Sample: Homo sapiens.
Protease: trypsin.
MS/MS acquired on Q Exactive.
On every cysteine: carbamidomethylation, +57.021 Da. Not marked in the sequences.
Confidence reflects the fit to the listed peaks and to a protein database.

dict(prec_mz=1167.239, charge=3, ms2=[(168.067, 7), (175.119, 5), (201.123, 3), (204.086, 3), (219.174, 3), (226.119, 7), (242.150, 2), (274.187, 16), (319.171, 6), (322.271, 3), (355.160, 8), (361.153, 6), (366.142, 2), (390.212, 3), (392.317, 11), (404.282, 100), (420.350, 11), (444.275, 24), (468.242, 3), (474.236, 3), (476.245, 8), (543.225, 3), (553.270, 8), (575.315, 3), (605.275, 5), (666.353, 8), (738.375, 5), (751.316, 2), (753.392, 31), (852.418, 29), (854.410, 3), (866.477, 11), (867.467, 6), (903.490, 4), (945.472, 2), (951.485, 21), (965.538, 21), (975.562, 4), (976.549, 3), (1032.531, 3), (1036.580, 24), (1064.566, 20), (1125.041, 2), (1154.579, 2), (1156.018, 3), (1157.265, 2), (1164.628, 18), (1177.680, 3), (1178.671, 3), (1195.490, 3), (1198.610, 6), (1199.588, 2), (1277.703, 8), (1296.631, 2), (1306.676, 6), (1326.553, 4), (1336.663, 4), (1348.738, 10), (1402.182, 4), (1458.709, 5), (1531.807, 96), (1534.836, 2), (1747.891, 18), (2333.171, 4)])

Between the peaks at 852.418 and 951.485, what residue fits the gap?
Delta = 99.067; match: valine (V) (residue mass 99.068).

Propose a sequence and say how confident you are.
- YECQGLDLDTMISLLSEPQELLVNYVSDVR [near certain]

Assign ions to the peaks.
y1 (175.119); y2 (274.187); internal EPQ (355.160); internal PQEL (468.242); y4 (476.245); y5 (575.315); y6 (738.375); b6 (751.316); y7 (852.418); y8 (951.485); y9 (1064.566); b10 (1195.490); y11 (1306.676); y13 (1531.807); y15 (1747.891)

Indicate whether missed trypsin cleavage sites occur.
Missed cleavages: none.

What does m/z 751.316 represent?
m/z: 751.316 | Ion: b6 | Description: the first 6 residues (YECQGL), charge 1+

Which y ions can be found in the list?
y1, y2, y4, y5, y6, y7, y8, y9, y11, y13 and y15.